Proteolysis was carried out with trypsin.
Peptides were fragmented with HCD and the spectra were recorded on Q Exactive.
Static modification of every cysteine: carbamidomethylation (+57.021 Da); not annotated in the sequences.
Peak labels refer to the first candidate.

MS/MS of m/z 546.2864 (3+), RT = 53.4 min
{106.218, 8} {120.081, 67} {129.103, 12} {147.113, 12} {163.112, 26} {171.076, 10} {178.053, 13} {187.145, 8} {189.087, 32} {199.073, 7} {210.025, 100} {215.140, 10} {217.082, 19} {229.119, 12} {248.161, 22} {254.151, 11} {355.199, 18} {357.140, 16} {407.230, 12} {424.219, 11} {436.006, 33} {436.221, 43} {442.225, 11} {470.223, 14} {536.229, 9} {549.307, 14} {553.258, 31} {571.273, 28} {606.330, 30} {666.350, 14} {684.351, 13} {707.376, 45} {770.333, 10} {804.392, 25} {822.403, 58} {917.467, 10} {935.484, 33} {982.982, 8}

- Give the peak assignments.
  147.113	y1 +K
248.161	y2 +T
436.221	y4 +GM
549.307	y5 +I
606.330	y6 +G
707.376	y7 +T
822.403	y8 +D
935.484	y9 +I
217.082	b2 +SE
129.103	y1-H2O
804.392	y8-H2O
199.073	b2-H2O
357.140	b4-H2O
470.223	b5-H2O
571.273	b6-H2O
684.351	b7-H2O
189.087	a2
187.145	internal TL-CO
215.140	internal TL
229.119	internal ID

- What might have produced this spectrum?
  SEGTLTIIDTGIGMTK
Chance of being right: 0.99
Also possible: none

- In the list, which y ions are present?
  y1, y2, y4, y5, y6, y7, y8 and y9.

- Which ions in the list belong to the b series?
  b2.

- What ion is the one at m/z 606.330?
  m/z 606.330 corresponds to y6, i.e. the last 6 residues (GIGMTK), charge 1+.

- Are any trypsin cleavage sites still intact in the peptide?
  None present.